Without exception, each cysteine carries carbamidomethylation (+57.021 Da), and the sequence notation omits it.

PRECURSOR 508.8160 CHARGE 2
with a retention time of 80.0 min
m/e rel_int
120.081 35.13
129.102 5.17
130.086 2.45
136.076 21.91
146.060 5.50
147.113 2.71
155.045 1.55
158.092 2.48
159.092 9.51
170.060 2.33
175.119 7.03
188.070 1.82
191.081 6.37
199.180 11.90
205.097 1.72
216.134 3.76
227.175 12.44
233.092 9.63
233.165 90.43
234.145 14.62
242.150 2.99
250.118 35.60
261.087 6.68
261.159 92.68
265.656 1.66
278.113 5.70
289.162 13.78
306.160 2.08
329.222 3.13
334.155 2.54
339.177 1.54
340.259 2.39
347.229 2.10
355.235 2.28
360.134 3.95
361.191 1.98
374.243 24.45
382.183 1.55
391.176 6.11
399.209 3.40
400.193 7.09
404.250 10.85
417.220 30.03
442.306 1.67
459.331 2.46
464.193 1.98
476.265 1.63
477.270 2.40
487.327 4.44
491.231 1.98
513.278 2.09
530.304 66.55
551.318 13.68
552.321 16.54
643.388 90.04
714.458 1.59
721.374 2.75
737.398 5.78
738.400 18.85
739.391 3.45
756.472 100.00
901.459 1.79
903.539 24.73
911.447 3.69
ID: IFILIQGGR
Confidence: confident
Mods: none; Precursor mass error: -0.4 ppm; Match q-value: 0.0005; Source protein: Small nuclear ribonucleoprotein G (A0A0F7SPM8); Position in protein: 17-25; Neutral mass: 1015.617 Da; Stretches of unproven order: none
Fragment assignments:
- y1, 175.119
- y3, 289.162
- y4, 417.220
- y5, 530.304
- y5^2+, 265.656
- y6, 643.388
- y7, 756.472
- y8, 903.539
- b2, 261.159
- b3, 374.243
- b4, 487.327
- y1-NH3, 158.092
- y4-H2O, 399.209
- y4-NH3, 400.193
- y5-NH3, 513.278
- a2, 233.165
- a4, 459.331
- IL-CO internal, 199.180
- IL internal, 227.175
- IQ internal, 242.150
- ILI internal, 340.259
- LIQ internal, 355.235
- immonium F, 120.081
Another precursor seems to contribute: NYWFGISK/2 at m/z 507.76, with y1 147.113, y2 234.145, b2 278.113, y3 347.229, y4 404.250, b3 464.193, y5 551.318, y6 737.398

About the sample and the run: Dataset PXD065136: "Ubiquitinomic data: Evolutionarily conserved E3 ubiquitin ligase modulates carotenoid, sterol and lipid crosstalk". Derived from Phaffia rhodozyma. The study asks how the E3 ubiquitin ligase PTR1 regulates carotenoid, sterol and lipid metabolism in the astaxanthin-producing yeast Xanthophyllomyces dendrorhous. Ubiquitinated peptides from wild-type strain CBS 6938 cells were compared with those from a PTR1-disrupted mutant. Experimental condition: strain: CBS 6938; material: cells; time: 12 h culture; extract: K-ε-GG ubiquitin remnant peptide enrichment. Proteolysis: trypsin. Mass spectrometer: Q Exactive HF-X. Fragmentation method: HCD.